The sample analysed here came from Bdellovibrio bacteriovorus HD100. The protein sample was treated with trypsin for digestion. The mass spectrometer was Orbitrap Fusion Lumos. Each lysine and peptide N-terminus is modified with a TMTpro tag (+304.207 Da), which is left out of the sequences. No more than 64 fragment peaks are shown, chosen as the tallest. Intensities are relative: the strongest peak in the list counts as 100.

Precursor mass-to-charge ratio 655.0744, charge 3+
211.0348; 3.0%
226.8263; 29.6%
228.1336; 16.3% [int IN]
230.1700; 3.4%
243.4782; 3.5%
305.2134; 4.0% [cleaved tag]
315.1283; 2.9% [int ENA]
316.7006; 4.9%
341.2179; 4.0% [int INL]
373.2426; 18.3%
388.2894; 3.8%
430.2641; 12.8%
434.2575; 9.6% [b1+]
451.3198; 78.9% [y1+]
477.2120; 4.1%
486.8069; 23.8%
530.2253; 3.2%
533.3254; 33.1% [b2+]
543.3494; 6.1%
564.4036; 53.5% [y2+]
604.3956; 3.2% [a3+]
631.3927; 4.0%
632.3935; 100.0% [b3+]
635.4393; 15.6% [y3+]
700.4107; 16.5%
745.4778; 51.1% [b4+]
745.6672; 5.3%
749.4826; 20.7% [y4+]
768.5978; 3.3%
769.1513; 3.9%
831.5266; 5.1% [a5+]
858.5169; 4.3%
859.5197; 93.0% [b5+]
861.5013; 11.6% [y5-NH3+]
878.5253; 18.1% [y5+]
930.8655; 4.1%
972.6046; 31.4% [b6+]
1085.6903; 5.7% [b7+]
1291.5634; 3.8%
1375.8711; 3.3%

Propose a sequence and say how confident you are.
EVVINLIENAIK
Certainty: 0.99

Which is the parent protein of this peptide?
histidine kinase (Bd1506, Q6MMW7), residues 511 to 522.

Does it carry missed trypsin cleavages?
None.

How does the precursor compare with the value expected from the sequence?
Theoretical m/z 655.0743; mass error +0.2 ppm.